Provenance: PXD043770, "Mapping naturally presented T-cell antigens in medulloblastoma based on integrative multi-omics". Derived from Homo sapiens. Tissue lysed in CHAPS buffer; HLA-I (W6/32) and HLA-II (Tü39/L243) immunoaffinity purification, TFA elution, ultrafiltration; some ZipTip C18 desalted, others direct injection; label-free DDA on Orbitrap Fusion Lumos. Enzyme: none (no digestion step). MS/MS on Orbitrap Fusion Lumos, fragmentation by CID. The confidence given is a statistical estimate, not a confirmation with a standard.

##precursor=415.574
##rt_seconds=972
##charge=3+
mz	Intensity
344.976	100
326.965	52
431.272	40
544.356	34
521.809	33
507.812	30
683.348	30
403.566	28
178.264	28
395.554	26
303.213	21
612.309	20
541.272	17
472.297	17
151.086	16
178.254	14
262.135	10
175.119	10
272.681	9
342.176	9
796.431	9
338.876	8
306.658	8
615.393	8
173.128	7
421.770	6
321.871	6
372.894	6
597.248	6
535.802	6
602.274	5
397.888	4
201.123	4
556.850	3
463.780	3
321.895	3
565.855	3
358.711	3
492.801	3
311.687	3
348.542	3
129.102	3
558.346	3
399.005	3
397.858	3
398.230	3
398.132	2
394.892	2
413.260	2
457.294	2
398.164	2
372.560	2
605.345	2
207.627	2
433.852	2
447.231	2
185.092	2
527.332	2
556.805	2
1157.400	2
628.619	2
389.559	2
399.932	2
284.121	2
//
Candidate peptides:
* ETATRAALQKR, 0.99
Formula: C51H93N19O17
Theoretical neutral mass: 1243.6997 Da
Intensity explained: 42%
Species: Homo sapiens
Measured neutral mass: 1243.700 Da
Assigned peaks:
* 175.119 = y1
* 207.627 = y3-NH3++
* 272.681 = y4++
* 284.121 = b3-H2O
* 303.213 = y2
* 306.658 = b6-H2O++
* 338.876 = y9+++
* 342.176 = b7-H2O++
* 372.560 = y10+++
* 413.260 = y7-NH3++
* 421.770 = y7++
* 431.272 = y3
* 463.780 = y8-NH3++
* 472.297 = y8++
* 507.812 = y9++
* 527.332 = y4-NH3
* 535.802 = b10++
* 541.272 = b5-H2O
* 544.356 = y4
* 612.309 = b6-H2O
* 615.393 = y5
* 683.348 = b7-H2O
* 796.431 = b8-H2O